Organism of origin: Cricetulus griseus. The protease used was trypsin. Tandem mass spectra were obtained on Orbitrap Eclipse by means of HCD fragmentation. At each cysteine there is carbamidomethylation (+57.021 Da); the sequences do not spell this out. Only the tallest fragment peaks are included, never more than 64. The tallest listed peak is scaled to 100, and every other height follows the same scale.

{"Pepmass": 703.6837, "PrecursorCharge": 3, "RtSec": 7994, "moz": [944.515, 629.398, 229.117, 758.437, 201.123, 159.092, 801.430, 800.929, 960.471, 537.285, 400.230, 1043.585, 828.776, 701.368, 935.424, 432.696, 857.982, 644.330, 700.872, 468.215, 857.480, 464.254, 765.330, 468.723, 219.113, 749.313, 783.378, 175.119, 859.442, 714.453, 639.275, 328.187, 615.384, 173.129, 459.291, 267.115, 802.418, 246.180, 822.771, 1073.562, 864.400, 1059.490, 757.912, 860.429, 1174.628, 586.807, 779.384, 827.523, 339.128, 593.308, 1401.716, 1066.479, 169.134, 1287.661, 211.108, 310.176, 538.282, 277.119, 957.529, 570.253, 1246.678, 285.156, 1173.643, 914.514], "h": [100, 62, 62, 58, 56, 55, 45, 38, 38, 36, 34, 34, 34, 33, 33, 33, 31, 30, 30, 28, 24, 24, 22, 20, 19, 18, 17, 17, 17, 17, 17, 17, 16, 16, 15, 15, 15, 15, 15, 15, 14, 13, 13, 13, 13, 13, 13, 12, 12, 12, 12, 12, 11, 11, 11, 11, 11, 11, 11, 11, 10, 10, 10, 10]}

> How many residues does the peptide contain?
Its length is 19 residues.

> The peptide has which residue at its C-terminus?
K, lysine.

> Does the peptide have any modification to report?
Yes, it is modified: oxidation on M2.

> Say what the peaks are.
159.092 -> W immonium, 173.129 -> y3^2+, 246.180 -> y2, 285.156 -> internal GLN, 459.291 -> y4, 464.254 -> y8-NH3^2+, 629.398 -> y6, 758.437 -> y7, 765.330 -> b7, 864.400 -> b8, 935.424 -> b9, 944.515 -> y8, 1043.585 -> y9, 1066.479 -> b10, 1174.628 -> y10

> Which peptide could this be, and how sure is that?
YM(ox)NSGPVVAMVWEGLNVVK - 99%
Likely co-fragmented peptide: EVVPGDSVNSLLSILDVITGHQHPQR, 4+, precursor 703.37. Ions: 175.119 -> y1, 229.117 -> b2, 328.187 -> b3, 400.230 -> y3, 537.285 -> y4, 960.471 -> y8, 1073.562 -> y9, 1287.661 -> y11